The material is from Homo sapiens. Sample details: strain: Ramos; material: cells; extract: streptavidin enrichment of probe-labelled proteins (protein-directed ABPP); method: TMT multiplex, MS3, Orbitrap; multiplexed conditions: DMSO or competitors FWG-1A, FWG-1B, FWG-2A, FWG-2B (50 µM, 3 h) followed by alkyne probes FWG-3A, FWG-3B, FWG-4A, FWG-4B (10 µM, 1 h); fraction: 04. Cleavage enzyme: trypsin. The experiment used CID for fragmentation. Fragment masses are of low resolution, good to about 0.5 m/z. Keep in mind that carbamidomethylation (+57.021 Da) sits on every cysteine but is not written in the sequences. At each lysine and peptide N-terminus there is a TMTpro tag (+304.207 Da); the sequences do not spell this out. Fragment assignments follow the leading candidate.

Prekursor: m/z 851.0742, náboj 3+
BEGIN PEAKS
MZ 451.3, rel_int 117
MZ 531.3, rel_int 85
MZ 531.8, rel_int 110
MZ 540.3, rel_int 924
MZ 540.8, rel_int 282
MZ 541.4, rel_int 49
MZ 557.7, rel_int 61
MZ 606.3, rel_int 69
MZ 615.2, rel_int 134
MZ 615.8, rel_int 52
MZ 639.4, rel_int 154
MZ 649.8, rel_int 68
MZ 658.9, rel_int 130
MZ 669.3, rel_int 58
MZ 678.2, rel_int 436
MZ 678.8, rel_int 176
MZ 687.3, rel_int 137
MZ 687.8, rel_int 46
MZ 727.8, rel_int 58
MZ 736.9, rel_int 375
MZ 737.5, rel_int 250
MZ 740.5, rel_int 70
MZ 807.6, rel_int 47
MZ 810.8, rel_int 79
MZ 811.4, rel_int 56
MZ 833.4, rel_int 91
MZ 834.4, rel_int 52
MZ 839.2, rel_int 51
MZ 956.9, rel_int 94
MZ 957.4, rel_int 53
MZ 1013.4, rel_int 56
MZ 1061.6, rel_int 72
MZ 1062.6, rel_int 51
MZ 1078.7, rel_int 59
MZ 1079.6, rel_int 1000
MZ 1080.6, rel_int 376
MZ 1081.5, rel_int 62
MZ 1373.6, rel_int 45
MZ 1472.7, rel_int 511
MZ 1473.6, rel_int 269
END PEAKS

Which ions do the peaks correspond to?
- y1, 451.3
- y7^2+, 540.3
- b8^2+, 615.2
- y3, 639.4
- b9-H2O^2+, 649.8
- b9^2+, 658.9
- b10-H2O^2+, 678.2
- b10^2+, 687.3
- b11-H2O^2+, 727.8
- b11^2+, 736.9
- b4, 737.5
- y4, 740.5
- b15^2+, 956.9
- b6, 1013.4
- y7-H2O, 1061.6
- y7, 1079.6
- b10, 1373.6
- b11, 1472.7
- b11 13C, 1473.6

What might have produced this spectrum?
SESEM[Oxidation]ETDSGVPQNTGMK
Conf.: very strong, 99%

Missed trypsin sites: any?
Missed cleavages: none.

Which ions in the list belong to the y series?
y1, y3, y4 and y7.

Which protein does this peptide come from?
La-related protein 7 (LARP7, Q4G0J3), residues 411 to 428.